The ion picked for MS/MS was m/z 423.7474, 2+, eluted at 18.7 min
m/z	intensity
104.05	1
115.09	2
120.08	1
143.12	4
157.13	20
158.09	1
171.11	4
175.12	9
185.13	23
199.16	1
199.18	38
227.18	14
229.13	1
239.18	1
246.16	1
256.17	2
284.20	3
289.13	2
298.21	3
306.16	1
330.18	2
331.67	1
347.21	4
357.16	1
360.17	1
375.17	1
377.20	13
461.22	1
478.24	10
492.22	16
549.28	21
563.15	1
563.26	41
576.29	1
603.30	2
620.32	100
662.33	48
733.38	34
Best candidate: LLAAMTAR
Est. probability: 99%
Not ruled out: none
Molecular formula: C36H67N11O10S; Monoisotopic mass: 845.4793 Da; Precursor mass error: +1.1 ppm; Matched intensity: 49%; Cleavages seen: 6 of 7; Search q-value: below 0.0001; Protein match: AsmA-like C-terminal domain-containing protein (Amuc_1639, B2UM15); Protein positions: 376-383; Species: Akkermansia muciniphila; Neutral mass: 845.480 Da
Fragment matches:
| m/z | ion |
|---|---|
| 175.12 | y1 |
| 246.16 | y2 |
| 347.21 | y3 |
| 478.24 | y4 |
| 549.28 | y5 |
| 620.32 | y6 |
| 227.18 | b2 |
| 298.21 | b3 |
| 158.09 | y1-17 |
| 229.13 | y2-17 |
| 330.18 | y3-17 |
| 461.22 | y4-17 |
| 603.30 | y6-17 |
| 199.18 | a2 |
| 256.17 | LAA internal |
| 375.17 | AAMT internal |
| 104.05 | imm. M |
Likely co-fragmented peptide: LAVADAMR (2+, m/z 423.73): b2 185.13, b3 284.20, y2 306.16, y3 377.20, y4 492.22, y5 563.26, y6 662.33

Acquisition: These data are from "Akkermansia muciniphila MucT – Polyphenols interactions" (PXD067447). The biological material was derived from Akkermansia muciniphila ATCC BAA-835. The sample: strain: MucT (ATCC BAA-835); material: cells; medium: basal medium; treatment: vehicle control; time: 21 h. Protein digestion was performed with trypsin. How were the spectra acquired? On Orbitrap Exploris 480, using HCD.